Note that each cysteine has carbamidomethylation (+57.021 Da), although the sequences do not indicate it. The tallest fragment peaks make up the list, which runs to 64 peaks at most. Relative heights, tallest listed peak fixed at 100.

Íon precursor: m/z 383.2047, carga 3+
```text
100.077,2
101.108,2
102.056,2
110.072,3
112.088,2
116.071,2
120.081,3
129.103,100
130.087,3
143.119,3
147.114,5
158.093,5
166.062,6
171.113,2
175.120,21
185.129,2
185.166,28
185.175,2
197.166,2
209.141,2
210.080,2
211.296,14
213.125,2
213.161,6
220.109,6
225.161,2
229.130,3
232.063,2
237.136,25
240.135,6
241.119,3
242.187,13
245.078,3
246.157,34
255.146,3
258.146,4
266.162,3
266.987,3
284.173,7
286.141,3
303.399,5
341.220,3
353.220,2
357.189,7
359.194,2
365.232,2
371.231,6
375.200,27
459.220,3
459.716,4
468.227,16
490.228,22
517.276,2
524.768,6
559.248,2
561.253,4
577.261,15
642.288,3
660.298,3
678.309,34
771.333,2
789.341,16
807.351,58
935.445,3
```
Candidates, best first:
#1 VLKETSDEAR (almost certain, 99%)
PTMs: none; Molecular formula: C47H82N14O19; Theoretical neutral mass: 1146.5881 Da; Precursor mass error: +3.7 ppm; Share of listed intensity explained: 61%; Bond coverage: 9 of 9; Protein's organism: Drosophila melanogaster
Peak identities:
```text
100.077,2 (unknown)
101.108,2 (imm(K))
102.056,2 (imm(E))
110.072,3 (unknown)
112.088,2 (imm(R-NH3))
116.071,2 (unknown)
120.081,3 (unknown)
129.103,100 (unknown)
130.087,3 (unknown)
143.119,3 (unknown)
147.114,5 (unknown)
158.093,5 (y_1-NH3)
166.062,6 (unknown)
171.113,2 (unknown)
175.120,21 (y_1)
185.129,2 (unknown)
185.166,28 (a_2)
185.175,2 (unknown)
197.166,2 (unknown)
209.141,2 (unknown)
210.080,2 (unknown)
211.296,14 (unknown)
213.125,2 (unknown)
213.161,6 (b_2)
220.109,6 (unknown)
225.161,2 (unknown)
229.130,3 (y_2-NH3)
232.063,2 (unknown)
237.136,25 (unknown)
240.135,6 (KE-H2O internal)
241.119,3 (unknown)
242.187,13 (LK internal)
245.078,3 (DE internal)
246.157,34 (y_2)
255.146,3 (unknown)
258.146,4 (KE internal)
266.162,3 (unknown)
266.987,3 (unknown)
284.173,7 (unknown)
286.141,3 (unknown)
303.399,5 (unknown)
341.220,3 (unknown)
353.220,2 (LKE-H2O internal)
357.189,7 (y_3-H2O)
359.194,2 (KET internal)
365.232,2 (unknown)
371.231,6 (LKE internal)
375.200,27 (y_3)
459.220,3 (y_8-H2O^2)
459.716,4 (y_8-NH3^2)
468.227,16 (y_8^2)
490.228,22 (y_4)
517.276,2 (unknown)
524.768,6 (y_9^2)
559.248,2 (y_5-H2O)
561.253,4 (unknown)
577.261,15 (y_5)
642.288,3 (unknown)
660.298,3 (y_6-H2O)
678.309,34 (y_6)
771.333,2 (unknown)
789.341,16 (y_7-H2O)
807.351,58 (y_7)
935.445,3 (y_8)
```

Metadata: The analysed material came from Drosophila melanogaster. Peptides were produced with trypsin as the protease. The method of fragmentation was HCD.